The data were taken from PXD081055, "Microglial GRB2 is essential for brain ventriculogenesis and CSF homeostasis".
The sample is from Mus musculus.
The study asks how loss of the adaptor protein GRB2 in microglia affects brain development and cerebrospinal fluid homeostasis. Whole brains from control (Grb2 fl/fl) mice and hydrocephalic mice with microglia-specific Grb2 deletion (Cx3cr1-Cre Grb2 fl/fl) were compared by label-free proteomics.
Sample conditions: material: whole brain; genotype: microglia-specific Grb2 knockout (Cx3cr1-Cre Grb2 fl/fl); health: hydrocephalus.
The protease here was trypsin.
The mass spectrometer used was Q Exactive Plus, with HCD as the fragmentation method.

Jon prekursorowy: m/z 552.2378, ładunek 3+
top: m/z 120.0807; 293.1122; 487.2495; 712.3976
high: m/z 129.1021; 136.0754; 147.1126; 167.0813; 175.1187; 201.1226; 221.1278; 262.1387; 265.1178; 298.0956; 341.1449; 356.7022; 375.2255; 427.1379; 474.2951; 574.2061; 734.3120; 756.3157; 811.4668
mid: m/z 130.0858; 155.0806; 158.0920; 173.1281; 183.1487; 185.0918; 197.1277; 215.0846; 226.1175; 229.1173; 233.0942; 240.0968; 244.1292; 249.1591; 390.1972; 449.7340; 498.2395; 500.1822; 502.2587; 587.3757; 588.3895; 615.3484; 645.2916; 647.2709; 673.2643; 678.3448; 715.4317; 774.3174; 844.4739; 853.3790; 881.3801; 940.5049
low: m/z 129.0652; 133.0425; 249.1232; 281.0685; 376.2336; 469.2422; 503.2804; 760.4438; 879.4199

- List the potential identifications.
  C[Carbamidomethyl]HEFVTFSC[Carbamidomethyl]PGADK (99%)

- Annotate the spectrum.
  120.0807 is immonium F, 129.1021 is y1-H2O, 130.0858 is y1-NH3, 133.0425 is a1, 147.1126 is y1, 226.1175 is int. PGA, 244.1292 is y5^2+, 262.1387 is y2, 298.0956 is b2, 341.1449 is int. PGAD, 390.1972 is y4, 427.1379 is b3, 469.2422 is y5-H2O, 487.2495 is y5, 574.2061 is b4, 734.3120 is y7, 756.3157 is b6-H2O, 774.3174 is b6, 881.3801 is y8

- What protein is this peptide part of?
  Protein kinase C alpha type (Prkca, P20444), residues 78 to 91; it is shared, with other genes numbering 1.

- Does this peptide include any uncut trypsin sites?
  No missed cleavages.

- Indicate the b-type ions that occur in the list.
  b2, b3, b4 and b6.